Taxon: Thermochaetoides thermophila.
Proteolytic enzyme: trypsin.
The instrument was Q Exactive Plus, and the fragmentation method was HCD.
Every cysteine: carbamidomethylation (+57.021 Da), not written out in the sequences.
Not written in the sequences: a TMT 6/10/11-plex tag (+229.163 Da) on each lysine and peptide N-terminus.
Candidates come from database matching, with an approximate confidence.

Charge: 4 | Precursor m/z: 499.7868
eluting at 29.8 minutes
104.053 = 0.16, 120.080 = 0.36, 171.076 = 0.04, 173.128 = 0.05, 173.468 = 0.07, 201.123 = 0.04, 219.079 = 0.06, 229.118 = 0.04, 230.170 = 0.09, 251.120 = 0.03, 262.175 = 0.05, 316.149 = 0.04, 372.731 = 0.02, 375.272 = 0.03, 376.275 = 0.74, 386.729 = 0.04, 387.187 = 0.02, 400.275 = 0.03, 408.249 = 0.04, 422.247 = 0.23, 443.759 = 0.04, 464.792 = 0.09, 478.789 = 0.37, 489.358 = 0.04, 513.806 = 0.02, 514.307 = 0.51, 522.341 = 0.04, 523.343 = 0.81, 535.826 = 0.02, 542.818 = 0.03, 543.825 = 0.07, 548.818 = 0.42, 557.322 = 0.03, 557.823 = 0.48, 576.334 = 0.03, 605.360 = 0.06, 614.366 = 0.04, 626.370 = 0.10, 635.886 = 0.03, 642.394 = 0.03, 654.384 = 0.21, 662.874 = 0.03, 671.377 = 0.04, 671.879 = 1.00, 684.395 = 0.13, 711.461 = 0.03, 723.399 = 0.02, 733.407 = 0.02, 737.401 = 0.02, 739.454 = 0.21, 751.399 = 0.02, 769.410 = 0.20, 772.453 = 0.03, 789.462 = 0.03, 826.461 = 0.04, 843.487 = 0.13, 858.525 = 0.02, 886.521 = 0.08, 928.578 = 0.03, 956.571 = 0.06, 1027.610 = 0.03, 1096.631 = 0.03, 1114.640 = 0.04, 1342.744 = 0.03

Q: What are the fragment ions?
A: 376.275: y1, 523.343: y2, 262.175: y2++, 654.384: y3, 769.410: y4, 772.453: b5, 386.729: b5++, 843.487: b6, 422.247: b6++, 956.571: b7, 478.789: b7++, 1027.610: b8, 514.307: b8++, 1114.640: b9, 557.823: b9++, 614.366: b10++, 1342.744: b11, 671.879: b11++, 737.401: b12++, 751.399: y4-H2O, 826.461: b6-NH3, 1096.631: b9-H2O, 548.818: b9-H2O++, 605.360: b10-H2O++, 662.874: b11-H2O++, 928.578: a7, 173.128: int(SL-CO), 201.123: int(SL), 229.118: int(LD), 316.149: int(SLD), 387.187: int(SEGI), 104.053: imm. M, 120.080: imm. F, 230.170: whole tag

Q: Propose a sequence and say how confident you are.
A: RSEGIALASLDMFK
Probability correct: 0.99

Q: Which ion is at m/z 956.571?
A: m/z 956.571 is identified as b7, representing the first 7 residues (RSEGIAL), charge 1+.

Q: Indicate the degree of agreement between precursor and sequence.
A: The mass error is -2.4 ppm, as the calculated m/z is 499.7880.